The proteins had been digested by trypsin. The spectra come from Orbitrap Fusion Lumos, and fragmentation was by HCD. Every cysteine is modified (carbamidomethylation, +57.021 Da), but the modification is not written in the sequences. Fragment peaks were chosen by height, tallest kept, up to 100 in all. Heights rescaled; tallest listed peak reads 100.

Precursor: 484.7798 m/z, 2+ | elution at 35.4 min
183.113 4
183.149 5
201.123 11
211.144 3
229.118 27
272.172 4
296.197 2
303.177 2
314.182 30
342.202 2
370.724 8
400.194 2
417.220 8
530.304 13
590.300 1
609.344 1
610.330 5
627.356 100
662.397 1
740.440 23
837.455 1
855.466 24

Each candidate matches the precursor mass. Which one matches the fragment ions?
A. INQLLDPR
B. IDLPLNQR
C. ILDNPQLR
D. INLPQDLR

Chosen: B (IDLPLNQR). A count of matched b and y ions gives 2 for A, 10 for B, 4 for C and 1 for D.

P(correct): 99%
Interpreted peaks: internal LP-CO = 183.149, a2 = 201.123, internal LP = 211.144, b2 = 229.118, y2 = 303.177, y5^2 = 314.182, b3 = 342.202, y6^2 = 370.724, y3-NH3 = 400.194, y3 = 417.220, y4 = 530.304, y5-NH3 = 610.330, y5 = 627.356, y6 = 740.440, y7-H2O = 837.455, y7 = 855.466